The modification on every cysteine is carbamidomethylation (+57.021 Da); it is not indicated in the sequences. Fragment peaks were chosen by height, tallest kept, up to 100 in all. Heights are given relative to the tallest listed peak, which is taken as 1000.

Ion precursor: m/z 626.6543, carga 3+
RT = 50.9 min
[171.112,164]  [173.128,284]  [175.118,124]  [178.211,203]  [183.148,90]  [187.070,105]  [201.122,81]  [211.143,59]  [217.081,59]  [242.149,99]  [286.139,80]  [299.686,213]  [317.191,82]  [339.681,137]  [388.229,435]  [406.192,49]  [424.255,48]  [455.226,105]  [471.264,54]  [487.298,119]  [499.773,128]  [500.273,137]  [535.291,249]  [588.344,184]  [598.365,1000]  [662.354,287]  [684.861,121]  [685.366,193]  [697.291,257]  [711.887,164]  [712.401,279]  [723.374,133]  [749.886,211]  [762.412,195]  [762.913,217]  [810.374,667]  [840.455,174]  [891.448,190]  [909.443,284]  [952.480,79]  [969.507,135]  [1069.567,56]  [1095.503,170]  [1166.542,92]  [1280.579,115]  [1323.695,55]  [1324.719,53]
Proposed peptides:
1. YRFDDLVADANPIAAAR: 99%
PTMs: none
Molecular formula: C83H128N24O26
Theoretical neutral mass: 1876.9432 Da
Error: -1.1 ppm
Backbone bonds with an ion: 9 of 16
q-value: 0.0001
From protein: Xanthine/uracil permease (MSMEI_1255, I7G3I6)
Peak identities: {"y6": 598.37, "b6": 810.37, "y4": 388.23, "b7": 909.44, "y7": 712.40, "b5": 697.29, "y6(2+)": 299.69, "b9": 1095.50, "int. VA": 171.11, "y10": 969.51, "y1": 175.12, "b11": 1280.58, "int. AD": 187.07, "b7(2+)": 455.23, "b10": 1166.54, "int. PI-CO": 183.15, "y3": 317.19, "int. VAD": 286.14, "y10-NH3": 952.48, "int. PI": 211.14, "int. PIAAA": 424.26}
Probably co-isolated: HRLVLTYDALADEISSETVVNR (4+), giving y4 487.30, y5 588.34, y8 891.45, b9 1069.57

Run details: The origin of the sample is Mycolicibacterium smegmatis. For digestion, trypsin was used. Recorded with HCD fragmentation (instrument: Orbitrap Fusion Lumos).